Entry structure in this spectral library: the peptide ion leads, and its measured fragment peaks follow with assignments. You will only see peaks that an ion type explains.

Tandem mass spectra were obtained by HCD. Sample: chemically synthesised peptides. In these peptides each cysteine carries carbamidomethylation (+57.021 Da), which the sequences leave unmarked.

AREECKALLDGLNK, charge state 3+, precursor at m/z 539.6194
129.1026 = 71 = y1-H2O
147.1132 = 22 = y1
157.1339 = 10 = int. AL-CO
185.1288 = 10 = int. AL
244.1295 = 7 = y2-NH3
261.1560 = 18 = y2
387.6831 = 30 = b6++
414.1956 = 53 = b7-H2O++
422.2515 = 12 = y8++
423.2013 = 100 = b7++
431.2624 = 43 = y4
479.7435 = 86 = b8++
486.2316 = 46 = b4
533.6177 = 38 = precursor-H2O+++
533.9476 = 74 = precursor-NH3+++
536.2866 = 46 = b9++
546.2878 = 58 = y5
566.3140 = 55 = y10++
593.7986 = 57 = b10++
622.3098 = 14 = b11++
646.2618 = 51 = b5
659.3730 = 84 = y6
678.8499 = 22 = b12++
735.8746 = 29 = b13++
772.4580 = 64 = y7
774.3585 = 38 = b6
843.4944 = 44 = y8
Confidence in the match: 99%

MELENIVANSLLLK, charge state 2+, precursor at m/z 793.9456
147.1130 = 10 = y1
228.1344 = 9 = int. NI
233.0955 = 9 = a2
243.1340 = 6 = int. EL
260.1970 = 13 = y2
261.0905 = 37 = b2
357.1770 = 18 = int. LEN
373.2812 = 8 = y3
374.1746 = 18 = b3
503.2175 = 14 = b4
573.3975 = 6 = y5
600.2341 = 14 = b5-NH3
617.2603 = 13 = b5
663.9039 = 7 = y12++
687.4407 = 15 = y6
702.3487 = 8 = a6
713.3181 = 14 = b6-NH3
730.3447 = 25 = b6
758.4776 = 50 = y7
784.9335 = 6 = precursor-H2O++
785.4333 = 13 = precursor-NH3++
829.4143 = 6 = b7
857.5461 = 100 = y8
970.6302 = 18 = y9
1084.6738 = 36 = y10
1213.7173 = 22 = y11
1326.8007 = 14 = y12
Confidence in the match: 99%

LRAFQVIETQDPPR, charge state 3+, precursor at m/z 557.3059
185.1161 = 7 = y3++
230.1139 = 6 = int. TQ
243.1341 = 6 = int. IE
272.1721 = 5 = y2
306.6591 = 6 = y5++
308.6823 = 17 = b5++
345.1408 = 6 = int. TQD
349.7039 = 4 = b6-NH3++
357.1829 = 22 = y6++
358.2169 = 37 = b6++
369.2248 = 96 = y3
412.6991 = 5 = y7-H2O++
414.7587 = 32 = b7++
421.7044 = 9 = y7++
469.2417 = 7 = y8-H2O++
474.1844 = 5 = int. ETQD
478.2467 = 13 = y8++
479.2806 = 27 = b8++
484.2520 = 44 = y4
520.7993 = 10 = b9-H2O++
529.8049 = 18 = b9++
551.3032 = 100 = precursor-H2O+++
584.8274 = 8 = b10-H2O++
593.8334 = 8 = b10++
612.3109 = 30 = y5
616.3574 = 26 = b5
642.3420 = 9 = b11-H2O++
651.3467 = 15 = b11++
713.3589 = 46 = y6
715.4267 = 89 = b6
824.3906 = 11 = y7-H2O
828.5108 = 31 = b7
842.4017 = 60 = y7
955.4858 = 12 = y8
957.5535 = 21 = b8
Confidence in the match: 99%